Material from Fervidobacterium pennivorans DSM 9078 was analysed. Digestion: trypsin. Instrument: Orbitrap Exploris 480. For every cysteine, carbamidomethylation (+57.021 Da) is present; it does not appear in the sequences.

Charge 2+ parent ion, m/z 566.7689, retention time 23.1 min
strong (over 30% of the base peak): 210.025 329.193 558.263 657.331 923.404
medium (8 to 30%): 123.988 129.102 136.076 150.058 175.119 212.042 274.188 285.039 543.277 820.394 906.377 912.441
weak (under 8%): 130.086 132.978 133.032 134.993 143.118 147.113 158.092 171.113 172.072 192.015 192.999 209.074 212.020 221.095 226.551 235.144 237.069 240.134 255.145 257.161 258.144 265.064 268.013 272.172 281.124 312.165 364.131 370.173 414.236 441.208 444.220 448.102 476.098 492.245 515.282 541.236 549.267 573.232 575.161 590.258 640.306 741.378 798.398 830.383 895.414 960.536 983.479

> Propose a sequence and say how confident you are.
KEGVEPTGNAM - 0.99

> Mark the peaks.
{"y1": 150.058, "y2": 221.095, "b2-18": 240.134, "b2": 258.144, "b4": 414.236, "b10^2": 492.245, "a5": 515.282, "b5": 543.277, "y6-17": 573.232, "y6": 590.258, "b7": 741.378, "b8": 798.398, "b9-17": 895.414, "b9": 912.441, "b10": 983.479}

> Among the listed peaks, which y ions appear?
y1, y2 and y6.

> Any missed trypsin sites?
The count is 1, after K1.

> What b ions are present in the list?
b2, b4, b5, b7, b8, b9 and b10.

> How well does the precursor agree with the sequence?
m/z calculated: 566.7688. Resulting error: +0.2 ppm.